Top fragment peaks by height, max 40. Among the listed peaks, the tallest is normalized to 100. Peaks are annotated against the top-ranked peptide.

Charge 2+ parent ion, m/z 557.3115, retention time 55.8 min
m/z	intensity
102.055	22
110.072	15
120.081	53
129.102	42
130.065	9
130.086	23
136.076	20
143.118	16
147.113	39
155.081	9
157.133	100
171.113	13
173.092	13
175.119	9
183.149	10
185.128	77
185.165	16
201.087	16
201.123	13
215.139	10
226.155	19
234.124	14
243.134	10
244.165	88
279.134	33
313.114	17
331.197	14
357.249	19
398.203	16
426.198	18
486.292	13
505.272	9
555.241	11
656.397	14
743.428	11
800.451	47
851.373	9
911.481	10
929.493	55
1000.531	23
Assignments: 102.055 -> imm E; 129.102 -> y1-18; 130.086 -> y1-17; 143.118 -> GL-28 internal; 147.113 -> y1; 157.133 -> a2; 171.113 -> GL internal; 173.092 -> AE-28 internal; 185.128 -> b2; 201.087 -> AE internal; 215.139 -> LE-28 internal; 226.155 -> y2-18; 243.134 -> LE internal; 244.165 -> y2; 357.249 -> y3; 486.292 -> y4; 656.397 -> y6; 743.428 -> y7; 800.451 -> y8; 911.481 -> y9-18; 929.493 -> y9; 1000.531 -> y10
Top hit: LAEGSGLELPK (0.99)
Modified residues: none
Elemental formula: C49H84N12O17
Calculated mass: 1112.6077 Da
Intensity explained: 70%
Backbone bonds with an ion: 9 of 10
Neutral mass: 1112.608 Da
Order not fixed by the main ion series: G6-L7

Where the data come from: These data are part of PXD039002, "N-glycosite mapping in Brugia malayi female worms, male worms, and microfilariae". The sample analysed here came from Brugia malayi. Recorded for this sample: material: microfilariae; time: microfilariae; treatment: PNGase F deglycosylation in 18O water; extract: total tryptic peptides (no enrichment). Proteins were digested with trypsin. Instrument: Q Exactive; fragmentation: HCD.